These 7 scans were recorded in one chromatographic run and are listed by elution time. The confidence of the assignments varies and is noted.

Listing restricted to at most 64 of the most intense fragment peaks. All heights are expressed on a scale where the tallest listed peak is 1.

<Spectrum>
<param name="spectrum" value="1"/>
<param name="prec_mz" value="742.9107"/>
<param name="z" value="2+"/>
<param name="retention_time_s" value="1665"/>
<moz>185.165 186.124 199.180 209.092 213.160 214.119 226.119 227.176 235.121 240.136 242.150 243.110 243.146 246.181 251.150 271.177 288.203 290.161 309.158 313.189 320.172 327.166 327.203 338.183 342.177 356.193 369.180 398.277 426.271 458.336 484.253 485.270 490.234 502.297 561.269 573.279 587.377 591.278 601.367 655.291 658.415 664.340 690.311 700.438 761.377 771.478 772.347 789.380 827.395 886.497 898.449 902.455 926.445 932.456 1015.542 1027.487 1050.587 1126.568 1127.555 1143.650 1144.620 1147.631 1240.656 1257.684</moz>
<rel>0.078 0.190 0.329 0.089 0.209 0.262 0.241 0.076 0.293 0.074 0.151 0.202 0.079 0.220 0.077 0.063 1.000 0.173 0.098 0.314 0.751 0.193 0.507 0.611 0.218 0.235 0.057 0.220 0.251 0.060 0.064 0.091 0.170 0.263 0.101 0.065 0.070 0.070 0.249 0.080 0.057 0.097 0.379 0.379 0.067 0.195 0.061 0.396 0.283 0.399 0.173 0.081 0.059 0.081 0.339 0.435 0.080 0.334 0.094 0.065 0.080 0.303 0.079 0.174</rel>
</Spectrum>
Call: SLHPTQYAEVLVK [99%]
Explained intensity: 33%
Peak annotations: 246.181 (y2+); 458.336 (y4+); 587.377 (y5+); 658.415 (y6+); 1050.587 (y9+); 1147.631 (y10+); 338.183 (b3+); 664.340 (b6+); 827.395 (b7+); 898.449 (b8+); 1027.487 (b9+); 1126.568 (b10+); 320.172 (b3-H2O+); 309.158 (internal-PTQ-H2O); 327.166 (internal-PTQ); 490.234 (internal-PTQY); 561.269 (internal-PTQYA); 690.311 (internal-PTQYAE)

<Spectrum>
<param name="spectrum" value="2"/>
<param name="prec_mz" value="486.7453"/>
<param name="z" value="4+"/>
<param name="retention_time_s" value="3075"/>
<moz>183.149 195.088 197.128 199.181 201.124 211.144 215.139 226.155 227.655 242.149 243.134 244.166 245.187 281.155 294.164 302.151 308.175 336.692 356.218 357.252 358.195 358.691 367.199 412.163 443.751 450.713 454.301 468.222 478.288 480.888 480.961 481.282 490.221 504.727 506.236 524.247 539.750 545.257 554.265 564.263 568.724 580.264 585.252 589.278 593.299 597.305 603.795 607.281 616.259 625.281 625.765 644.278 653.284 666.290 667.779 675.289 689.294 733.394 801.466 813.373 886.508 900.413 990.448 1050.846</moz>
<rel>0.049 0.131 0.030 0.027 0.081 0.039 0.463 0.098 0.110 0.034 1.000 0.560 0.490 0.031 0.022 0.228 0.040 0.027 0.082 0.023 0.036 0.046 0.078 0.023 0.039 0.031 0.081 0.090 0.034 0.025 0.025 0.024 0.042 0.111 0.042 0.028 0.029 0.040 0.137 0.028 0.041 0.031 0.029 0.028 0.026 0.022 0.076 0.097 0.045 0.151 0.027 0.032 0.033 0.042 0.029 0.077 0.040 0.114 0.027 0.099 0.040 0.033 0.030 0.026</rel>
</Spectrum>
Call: unidentified

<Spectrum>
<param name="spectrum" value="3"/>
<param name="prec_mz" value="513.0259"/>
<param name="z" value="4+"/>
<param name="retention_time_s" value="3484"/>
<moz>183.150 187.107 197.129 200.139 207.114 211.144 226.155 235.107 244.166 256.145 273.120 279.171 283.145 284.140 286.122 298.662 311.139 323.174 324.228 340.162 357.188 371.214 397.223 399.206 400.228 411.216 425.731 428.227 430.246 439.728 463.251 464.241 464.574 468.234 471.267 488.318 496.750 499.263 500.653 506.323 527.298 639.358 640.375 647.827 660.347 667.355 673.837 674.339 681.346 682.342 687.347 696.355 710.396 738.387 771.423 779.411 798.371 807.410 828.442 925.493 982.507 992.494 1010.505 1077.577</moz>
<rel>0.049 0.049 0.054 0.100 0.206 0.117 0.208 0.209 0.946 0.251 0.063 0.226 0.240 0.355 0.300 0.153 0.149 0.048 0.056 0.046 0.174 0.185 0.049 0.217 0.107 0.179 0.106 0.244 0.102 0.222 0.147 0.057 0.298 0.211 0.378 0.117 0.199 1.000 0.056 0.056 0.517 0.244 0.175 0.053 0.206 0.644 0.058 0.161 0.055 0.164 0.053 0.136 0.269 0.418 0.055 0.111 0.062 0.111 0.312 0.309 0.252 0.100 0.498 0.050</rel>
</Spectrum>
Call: RAEAAPAATGGGIPGMLPWPK via the M+1 peak [99%]
Explained intensity: 76%
Peak annotations: 244.166 (y2+); 430.246 (y3+); 527.298 (y4+); 640.375 (y5+); 771.423 (y6+); 828.442 (y7+); 925.493 (y8+); 463.251 (y8++); 357.188 (b3+); 428.227 (b4+); 499.263 (b5+); 298.662 (b6++); 667.355 (b7+); 738.387 (b8+); 1010.505 (b12+); 226.155 (y2-H2O+); 207.114 (y3-NH3++); 340.162 (b3-NH3+); 411.216 (b9-H2O++); 439.728 (b10-H2O++); 468.234 (b11-H2O++); 992.494 (b12-H2O+); 496.750 (b12-H2O++); 400.228 (a4+); 471.267 (a5+); 639.358 (a7+); 710.396 (a8+); 982.507 (a12+); 183.150 (internal-IP-CO); 211.144 (internal-IP); 256.145 (internal-PW-CO); 273.120 (internal-TGGG); 284.140 (internal-PW); 286.122 (internal-PGM); 397.223 (internal-LPW); 399.206 (internal-IPGM); 682.342 (internal-PGMLPW)

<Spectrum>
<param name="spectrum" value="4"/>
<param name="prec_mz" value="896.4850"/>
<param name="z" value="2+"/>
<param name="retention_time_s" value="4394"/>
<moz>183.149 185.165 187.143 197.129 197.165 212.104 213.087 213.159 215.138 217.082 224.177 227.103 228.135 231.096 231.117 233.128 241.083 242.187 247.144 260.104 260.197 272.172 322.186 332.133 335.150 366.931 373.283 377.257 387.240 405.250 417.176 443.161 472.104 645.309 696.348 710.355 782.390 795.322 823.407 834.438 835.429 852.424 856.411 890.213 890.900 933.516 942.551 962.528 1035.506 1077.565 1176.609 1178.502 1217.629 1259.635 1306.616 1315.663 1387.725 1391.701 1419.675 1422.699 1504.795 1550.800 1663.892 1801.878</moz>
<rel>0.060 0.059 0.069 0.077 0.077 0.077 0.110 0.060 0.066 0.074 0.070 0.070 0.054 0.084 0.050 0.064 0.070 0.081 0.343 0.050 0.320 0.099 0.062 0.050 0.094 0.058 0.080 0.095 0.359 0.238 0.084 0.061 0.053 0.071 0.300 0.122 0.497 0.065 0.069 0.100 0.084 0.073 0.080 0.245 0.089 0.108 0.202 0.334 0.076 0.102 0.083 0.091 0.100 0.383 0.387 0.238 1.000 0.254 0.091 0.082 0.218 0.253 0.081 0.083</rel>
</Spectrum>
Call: KLYPNVDFYSGIILK and a sodium ion in place of a proton (+21.982 Da), position not fixed by the fragments [90%]
Peak annotations: 260.197 (y2+); 373.283 (y3+); 1077.565 (y9+); 1387.725 (y12+); 1550.800 (y13+); 1663.892 (y14+); 242.187 (b2+); 405.250 (b3+); 852.424 (b7+); 1306.616 (b11+); 710.355 (b12++); 224.177 (b2-H2O+); 387.240 (b3-H2O+); 377.257 (a3+)

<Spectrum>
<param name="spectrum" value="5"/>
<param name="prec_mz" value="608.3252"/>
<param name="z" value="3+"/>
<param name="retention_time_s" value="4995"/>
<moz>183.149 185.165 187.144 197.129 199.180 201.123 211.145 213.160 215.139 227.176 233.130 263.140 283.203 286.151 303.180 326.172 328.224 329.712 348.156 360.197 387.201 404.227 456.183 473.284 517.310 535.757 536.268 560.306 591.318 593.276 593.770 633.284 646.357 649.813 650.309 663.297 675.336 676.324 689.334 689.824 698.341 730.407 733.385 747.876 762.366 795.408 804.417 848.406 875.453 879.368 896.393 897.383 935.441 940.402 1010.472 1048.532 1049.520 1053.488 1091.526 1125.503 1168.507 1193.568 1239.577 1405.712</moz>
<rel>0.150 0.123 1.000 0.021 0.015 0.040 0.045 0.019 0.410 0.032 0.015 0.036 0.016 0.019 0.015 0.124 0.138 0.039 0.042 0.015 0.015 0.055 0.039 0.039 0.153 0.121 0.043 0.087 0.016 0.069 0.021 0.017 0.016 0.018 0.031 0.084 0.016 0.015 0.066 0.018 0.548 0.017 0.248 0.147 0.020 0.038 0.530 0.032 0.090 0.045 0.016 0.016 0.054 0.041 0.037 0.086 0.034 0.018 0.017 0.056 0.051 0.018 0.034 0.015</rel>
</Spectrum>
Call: LTLTMPETM[+15.9949]SIERRK via the M+1 peak [20%]; alternatively LTLTM[+15.9949]PETMSIERRK via the M+1 peak [15%]
Peak annotations (top candidate): 747.876 (y12++); 804.417 (y13++); 215.139 (b2+); 328.224 (b3+); 795.408 (y13-H2O++); 197.129 (b2-H2O+); 187.144 (a2+); 201.123 (internal-SI); 286.151 (internal-ER)

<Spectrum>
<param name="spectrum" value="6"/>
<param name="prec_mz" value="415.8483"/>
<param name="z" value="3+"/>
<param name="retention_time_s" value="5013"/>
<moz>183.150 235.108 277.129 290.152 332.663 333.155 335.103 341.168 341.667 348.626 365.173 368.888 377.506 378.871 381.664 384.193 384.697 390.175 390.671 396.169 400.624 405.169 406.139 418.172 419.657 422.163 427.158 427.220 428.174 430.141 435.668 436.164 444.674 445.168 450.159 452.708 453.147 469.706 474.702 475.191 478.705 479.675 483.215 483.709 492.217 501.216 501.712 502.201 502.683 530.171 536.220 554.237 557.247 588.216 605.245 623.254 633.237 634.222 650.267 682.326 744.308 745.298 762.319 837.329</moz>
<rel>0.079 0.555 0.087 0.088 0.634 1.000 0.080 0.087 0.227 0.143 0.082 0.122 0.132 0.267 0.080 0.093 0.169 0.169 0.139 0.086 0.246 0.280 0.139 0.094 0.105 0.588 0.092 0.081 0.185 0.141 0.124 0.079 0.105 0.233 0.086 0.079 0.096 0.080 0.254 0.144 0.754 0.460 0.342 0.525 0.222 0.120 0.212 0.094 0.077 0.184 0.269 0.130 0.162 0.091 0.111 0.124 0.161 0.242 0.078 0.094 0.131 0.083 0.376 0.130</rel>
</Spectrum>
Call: no peptide assigned

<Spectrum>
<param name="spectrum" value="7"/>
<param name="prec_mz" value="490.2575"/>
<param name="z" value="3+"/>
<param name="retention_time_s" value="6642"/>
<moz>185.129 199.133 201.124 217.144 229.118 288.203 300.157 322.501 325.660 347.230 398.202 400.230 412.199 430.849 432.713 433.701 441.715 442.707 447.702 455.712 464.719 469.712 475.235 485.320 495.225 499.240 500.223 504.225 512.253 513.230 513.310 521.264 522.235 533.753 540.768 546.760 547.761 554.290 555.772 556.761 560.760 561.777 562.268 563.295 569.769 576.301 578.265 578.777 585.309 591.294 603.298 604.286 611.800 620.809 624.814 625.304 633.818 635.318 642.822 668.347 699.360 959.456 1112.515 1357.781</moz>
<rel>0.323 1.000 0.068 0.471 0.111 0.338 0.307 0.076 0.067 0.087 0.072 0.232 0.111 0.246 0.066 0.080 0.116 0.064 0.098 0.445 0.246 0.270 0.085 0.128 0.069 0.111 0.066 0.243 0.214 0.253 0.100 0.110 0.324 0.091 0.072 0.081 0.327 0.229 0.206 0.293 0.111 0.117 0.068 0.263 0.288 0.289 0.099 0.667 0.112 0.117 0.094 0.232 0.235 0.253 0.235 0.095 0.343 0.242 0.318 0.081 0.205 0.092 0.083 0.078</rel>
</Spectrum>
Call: none found

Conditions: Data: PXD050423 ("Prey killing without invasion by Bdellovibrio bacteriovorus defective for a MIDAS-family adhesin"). Peptides were produced with trypsin as the protease. Run on Q Exactive, fragmented with HCD.